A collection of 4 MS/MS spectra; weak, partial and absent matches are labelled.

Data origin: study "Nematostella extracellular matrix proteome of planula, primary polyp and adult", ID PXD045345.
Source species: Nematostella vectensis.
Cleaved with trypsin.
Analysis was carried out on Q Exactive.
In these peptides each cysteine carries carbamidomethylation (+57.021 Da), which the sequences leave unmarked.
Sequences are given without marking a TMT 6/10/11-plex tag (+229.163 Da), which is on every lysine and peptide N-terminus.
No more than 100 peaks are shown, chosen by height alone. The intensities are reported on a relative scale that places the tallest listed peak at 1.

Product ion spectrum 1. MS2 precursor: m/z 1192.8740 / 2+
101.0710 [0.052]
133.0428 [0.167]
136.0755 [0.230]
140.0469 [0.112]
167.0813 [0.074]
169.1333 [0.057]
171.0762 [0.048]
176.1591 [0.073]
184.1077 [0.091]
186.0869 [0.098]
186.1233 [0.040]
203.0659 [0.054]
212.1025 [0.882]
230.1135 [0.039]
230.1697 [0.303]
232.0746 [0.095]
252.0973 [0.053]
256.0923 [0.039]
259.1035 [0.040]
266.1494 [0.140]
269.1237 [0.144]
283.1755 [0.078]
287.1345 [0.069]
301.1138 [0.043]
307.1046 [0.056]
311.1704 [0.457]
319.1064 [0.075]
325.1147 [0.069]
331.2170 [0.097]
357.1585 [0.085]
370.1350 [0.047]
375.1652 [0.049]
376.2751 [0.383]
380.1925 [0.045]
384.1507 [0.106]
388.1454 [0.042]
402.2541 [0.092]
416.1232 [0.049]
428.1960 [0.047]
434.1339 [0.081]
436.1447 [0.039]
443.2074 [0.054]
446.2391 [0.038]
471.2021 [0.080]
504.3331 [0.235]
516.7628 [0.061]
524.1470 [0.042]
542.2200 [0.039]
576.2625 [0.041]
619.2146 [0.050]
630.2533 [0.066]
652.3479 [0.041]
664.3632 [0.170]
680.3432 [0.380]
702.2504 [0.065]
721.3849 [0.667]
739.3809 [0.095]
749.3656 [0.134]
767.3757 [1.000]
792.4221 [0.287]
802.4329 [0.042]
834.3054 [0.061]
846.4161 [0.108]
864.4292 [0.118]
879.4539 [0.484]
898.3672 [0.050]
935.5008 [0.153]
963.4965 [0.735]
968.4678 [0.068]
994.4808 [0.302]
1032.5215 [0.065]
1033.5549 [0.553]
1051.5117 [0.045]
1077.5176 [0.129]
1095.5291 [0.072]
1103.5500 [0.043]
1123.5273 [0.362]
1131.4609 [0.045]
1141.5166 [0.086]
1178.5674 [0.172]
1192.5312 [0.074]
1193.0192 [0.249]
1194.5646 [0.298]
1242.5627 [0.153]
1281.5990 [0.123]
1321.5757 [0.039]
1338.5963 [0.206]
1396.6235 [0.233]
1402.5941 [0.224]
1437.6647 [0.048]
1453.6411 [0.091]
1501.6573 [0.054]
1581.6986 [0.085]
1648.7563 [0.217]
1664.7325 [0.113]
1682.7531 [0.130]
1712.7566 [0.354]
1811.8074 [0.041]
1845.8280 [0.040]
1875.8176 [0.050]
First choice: unknown
Neutral mass: 2383.733 Da

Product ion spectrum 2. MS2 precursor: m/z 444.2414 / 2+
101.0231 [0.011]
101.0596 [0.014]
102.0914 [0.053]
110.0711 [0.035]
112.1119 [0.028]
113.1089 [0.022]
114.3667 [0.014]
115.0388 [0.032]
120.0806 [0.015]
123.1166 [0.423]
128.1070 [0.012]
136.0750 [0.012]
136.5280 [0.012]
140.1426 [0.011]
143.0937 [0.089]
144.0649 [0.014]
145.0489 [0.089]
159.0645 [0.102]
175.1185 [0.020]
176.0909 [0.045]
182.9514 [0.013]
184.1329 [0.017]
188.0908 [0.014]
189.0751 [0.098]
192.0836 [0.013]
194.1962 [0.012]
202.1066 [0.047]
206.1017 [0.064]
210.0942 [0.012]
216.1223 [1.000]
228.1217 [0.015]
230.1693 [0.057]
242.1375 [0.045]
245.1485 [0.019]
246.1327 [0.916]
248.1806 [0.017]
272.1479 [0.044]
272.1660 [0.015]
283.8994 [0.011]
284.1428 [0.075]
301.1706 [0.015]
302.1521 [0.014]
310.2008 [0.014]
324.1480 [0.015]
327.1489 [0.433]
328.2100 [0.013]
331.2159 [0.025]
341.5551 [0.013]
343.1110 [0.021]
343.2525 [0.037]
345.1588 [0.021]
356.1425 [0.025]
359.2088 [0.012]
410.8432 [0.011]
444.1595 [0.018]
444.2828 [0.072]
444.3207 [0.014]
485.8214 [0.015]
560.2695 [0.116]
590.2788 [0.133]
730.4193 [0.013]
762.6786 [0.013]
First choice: no peptide assigned
Neutral mass: 886.468 Da

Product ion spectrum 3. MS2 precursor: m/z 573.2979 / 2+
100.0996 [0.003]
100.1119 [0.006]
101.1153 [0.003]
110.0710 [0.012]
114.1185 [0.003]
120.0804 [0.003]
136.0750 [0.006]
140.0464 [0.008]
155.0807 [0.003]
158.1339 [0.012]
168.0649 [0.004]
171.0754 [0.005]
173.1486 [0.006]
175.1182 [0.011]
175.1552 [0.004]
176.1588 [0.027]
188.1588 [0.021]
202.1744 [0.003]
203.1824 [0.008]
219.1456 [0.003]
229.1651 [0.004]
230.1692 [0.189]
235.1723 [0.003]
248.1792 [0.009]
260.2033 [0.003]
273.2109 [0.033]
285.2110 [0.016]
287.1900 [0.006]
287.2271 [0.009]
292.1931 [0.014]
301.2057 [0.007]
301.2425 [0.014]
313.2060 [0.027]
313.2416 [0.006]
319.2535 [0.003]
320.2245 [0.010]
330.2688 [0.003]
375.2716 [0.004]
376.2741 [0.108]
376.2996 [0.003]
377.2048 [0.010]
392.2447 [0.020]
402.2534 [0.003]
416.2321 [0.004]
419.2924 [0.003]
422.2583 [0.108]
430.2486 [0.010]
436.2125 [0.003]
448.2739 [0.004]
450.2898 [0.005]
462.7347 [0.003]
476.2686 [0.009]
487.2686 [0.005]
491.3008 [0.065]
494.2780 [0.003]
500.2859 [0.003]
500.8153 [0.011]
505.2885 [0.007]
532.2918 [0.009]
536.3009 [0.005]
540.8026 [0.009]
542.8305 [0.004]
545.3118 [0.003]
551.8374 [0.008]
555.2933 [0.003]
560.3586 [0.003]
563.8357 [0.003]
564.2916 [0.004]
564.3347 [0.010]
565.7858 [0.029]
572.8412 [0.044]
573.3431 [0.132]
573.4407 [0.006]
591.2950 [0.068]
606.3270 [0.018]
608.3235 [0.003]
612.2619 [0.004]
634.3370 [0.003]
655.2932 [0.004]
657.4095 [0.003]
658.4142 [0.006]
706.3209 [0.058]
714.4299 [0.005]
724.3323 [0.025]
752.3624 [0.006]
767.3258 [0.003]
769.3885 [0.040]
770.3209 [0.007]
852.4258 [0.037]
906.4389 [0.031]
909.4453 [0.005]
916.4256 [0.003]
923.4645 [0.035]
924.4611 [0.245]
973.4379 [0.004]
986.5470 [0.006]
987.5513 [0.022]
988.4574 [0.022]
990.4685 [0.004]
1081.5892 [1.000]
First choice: unknown
Neutral mass: 1144.581 Da

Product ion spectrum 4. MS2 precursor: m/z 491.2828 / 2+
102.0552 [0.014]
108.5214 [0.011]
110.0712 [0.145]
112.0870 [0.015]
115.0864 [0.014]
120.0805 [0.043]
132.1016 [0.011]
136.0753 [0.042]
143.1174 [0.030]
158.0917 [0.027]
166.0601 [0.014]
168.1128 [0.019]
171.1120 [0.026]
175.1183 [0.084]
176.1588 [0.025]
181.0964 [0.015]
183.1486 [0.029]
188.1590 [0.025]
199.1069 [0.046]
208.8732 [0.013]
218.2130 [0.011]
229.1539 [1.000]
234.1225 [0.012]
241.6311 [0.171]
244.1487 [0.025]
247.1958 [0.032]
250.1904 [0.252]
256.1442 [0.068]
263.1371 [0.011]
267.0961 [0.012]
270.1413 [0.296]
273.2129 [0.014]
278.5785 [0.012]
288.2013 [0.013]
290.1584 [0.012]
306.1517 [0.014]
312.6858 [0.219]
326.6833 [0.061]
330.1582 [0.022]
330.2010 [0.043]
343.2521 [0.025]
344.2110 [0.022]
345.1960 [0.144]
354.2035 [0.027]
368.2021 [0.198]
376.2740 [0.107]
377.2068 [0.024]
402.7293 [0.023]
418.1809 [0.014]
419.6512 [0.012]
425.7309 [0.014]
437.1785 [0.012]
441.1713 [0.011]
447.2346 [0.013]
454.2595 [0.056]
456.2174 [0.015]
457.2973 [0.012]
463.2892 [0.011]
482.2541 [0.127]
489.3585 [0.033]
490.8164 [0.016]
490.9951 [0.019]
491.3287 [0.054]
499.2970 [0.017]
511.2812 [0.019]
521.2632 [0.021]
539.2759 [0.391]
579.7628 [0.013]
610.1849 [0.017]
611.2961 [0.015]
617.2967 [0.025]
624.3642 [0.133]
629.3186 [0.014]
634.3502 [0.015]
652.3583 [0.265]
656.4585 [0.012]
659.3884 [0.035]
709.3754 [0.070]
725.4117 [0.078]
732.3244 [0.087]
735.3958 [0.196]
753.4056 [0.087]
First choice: unassigned
Neutral mass: 980.551 Da